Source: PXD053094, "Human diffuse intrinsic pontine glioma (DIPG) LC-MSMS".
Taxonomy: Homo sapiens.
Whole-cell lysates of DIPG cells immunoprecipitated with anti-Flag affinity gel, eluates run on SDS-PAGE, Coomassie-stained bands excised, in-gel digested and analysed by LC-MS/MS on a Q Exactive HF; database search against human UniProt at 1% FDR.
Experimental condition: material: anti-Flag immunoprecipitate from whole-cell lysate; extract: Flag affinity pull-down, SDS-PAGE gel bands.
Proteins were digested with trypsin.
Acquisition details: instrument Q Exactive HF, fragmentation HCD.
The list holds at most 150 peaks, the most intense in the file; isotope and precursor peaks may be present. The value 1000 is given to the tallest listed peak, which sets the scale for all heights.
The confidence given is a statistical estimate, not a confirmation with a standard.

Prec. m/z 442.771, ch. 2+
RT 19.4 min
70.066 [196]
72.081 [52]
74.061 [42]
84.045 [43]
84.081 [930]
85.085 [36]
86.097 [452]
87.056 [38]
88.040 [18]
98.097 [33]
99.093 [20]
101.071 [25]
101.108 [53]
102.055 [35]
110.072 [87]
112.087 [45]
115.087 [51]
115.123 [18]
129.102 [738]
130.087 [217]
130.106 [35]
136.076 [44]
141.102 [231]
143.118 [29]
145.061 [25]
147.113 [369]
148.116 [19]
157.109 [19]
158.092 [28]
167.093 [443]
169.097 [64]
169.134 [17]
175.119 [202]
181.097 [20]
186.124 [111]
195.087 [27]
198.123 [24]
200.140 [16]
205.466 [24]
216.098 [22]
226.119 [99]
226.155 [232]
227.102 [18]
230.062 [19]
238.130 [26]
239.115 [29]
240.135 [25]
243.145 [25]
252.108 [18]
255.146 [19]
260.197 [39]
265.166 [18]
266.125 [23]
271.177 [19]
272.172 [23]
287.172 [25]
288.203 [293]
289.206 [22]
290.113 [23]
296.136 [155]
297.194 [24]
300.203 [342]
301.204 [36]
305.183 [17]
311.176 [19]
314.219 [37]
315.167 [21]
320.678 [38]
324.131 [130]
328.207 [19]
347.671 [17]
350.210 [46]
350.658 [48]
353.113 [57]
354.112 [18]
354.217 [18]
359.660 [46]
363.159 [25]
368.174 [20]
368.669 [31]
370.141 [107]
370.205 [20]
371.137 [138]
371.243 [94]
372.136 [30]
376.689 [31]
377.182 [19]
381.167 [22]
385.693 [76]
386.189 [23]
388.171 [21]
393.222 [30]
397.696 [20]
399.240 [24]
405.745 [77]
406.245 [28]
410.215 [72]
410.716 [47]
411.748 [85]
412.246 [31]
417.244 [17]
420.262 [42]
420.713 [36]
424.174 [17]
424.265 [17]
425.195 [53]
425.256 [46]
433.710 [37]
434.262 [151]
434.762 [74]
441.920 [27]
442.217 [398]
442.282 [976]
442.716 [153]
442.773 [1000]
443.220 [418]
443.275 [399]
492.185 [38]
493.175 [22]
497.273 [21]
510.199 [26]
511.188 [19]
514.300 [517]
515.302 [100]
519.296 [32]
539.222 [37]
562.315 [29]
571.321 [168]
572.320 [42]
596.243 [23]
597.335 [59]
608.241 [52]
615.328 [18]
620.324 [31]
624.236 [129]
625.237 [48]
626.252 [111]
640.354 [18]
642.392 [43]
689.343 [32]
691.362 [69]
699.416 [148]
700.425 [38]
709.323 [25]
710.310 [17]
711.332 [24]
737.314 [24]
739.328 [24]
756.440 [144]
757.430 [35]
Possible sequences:
* (+57.02)-KGKPELR (strong, 85%)
Modified residues: carbamidomethylation on the N-terminus
Bonds covered: 6 of 6
Organism: Homo sapiens
Neutral mass: 883.527 Da
Stretches of unproven order: none
Peak assignments: y1 +R (175.119), y2 +L (288.203), y3 +E (417.244), y4 +P (514.300), y5 +K (642.392), y6 +G (699.416), y6^2+ (350.210), b1 +(+57.02)-K (186.124), b2 +G (243.145), b3 +K (371.243), b5 +PE (597.335), y1-H2O (157.109), y1-NH3 (158.092), y2-NH3 (271.177), y3-H2O (399.240), y4-NH3 (497.273), b2-NH3 (226.119), b3-NH3 (354.217), parent^2+ (442.773), imm P (70.066), imm E-H2O (84.045), imm K-NH3 (84.081), imm L/I (86.097), imm K (101.108), imm E (102.055), imm R-NH3 (112.087), imm K-NH3 isotope (85.085), y2 isotope (289.206), parent^2+ isotope (443.275), y4 isotope (515.302), y6 isotope (700.425)